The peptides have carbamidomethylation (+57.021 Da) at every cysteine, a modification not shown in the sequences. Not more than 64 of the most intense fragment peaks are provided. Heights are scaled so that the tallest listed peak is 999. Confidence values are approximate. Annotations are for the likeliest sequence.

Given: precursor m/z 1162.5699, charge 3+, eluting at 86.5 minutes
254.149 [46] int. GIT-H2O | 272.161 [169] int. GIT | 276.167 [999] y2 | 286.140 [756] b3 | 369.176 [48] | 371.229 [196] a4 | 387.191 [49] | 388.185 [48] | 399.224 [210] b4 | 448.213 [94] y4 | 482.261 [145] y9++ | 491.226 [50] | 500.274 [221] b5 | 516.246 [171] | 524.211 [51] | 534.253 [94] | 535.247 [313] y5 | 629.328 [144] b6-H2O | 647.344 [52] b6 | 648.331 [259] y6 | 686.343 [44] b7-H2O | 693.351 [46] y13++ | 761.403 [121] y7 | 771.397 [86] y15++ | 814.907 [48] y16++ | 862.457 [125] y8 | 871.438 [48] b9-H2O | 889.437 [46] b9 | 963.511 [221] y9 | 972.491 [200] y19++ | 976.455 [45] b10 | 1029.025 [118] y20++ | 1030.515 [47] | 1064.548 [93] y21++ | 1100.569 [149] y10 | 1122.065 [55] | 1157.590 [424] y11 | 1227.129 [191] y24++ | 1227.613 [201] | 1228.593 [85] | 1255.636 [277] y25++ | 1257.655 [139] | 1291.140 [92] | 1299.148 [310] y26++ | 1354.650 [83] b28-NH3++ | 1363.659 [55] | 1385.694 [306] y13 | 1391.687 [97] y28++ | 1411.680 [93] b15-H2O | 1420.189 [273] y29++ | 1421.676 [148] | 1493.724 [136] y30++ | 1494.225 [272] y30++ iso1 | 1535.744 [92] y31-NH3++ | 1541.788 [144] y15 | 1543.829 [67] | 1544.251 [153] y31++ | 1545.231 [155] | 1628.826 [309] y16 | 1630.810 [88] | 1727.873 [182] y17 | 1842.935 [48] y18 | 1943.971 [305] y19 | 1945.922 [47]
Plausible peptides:
1) DLGITFGGQSGPNNAITDVSGVEVGHTTLISGDTR: 90%
Modified residues: none; Elemental formula: C147H237N43O55; Backbone bonds with an ion: 25 of 34; Taxon: Myxococcus xanthus; Precursor neutral mass: 3484.688 Da

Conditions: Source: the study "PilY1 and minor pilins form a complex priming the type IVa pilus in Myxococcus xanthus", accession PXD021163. The biological source of the sample is Myxococcus xanthus DK 1622. Sample details: strain: DK1622 derivative. The protein sample was treated with trypsin for digestion. Data acquired on Q Exactive.